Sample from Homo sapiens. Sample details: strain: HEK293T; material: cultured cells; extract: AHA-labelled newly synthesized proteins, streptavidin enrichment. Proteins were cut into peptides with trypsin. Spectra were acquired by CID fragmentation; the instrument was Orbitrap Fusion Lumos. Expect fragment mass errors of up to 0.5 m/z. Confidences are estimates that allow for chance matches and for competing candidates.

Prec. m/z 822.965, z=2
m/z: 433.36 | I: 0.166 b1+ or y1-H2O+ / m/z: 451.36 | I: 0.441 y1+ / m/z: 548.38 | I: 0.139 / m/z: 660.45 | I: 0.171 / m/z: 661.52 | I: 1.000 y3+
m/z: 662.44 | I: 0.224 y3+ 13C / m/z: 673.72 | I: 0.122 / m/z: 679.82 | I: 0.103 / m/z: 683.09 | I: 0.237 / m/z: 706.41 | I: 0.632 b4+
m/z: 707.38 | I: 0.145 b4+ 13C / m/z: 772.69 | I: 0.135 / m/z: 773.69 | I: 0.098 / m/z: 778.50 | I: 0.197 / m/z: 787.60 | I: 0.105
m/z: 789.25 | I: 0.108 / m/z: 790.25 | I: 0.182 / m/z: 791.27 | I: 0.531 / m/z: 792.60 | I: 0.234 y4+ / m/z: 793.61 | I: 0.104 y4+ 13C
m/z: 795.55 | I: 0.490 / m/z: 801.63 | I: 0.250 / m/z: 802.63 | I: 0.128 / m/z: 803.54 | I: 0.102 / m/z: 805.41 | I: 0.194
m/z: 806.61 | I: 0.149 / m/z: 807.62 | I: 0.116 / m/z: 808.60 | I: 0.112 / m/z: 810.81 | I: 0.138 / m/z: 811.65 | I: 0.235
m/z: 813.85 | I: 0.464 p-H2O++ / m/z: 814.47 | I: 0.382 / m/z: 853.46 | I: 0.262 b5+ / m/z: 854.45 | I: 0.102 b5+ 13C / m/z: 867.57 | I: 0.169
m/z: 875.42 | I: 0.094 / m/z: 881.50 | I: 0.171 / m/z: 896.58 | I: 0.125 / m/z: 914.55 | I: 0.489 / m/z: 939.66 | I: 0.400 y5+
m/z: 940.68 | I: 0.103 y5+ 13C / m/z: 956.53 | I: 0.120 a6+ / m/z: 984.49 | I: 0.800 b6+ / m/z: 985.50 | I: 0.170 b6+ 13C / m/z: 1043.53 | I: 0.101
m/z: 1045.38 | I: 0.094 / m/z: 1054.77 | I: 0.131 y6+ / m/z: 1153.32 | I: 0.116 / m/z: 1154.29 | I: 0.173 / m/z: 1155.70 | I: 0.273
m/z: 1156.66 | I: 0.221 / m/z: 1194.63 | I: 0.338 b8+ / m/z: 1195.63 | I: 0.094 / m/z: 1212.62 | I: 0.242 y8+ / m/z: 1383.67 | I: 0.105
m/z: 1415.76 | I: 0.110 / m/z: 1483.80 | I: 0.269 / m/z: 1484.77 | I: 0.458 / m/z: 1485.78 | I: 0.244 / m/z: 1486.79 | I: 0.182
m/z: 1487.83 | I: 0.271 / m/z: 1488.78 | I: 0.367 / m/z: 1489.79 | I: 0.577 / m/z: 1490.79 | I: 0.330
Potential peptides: {"(tmtpro)-QSADFMPLK(tmtpro)": "secure"}
Calculated monoisotopic mass: 1643.9202 Da
Intensity explained: 39%
Bonds covered: 6 of 8
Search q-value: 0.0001
Protein: Atypical kinase COQ8A, mitochondrial (COQ8A, Q8NI60)
Residues: 302-310
Species: Homo sapiens
Measured neutral mass: 1643.915 Da
Stretches of unproven order: S2-A3, P7-L8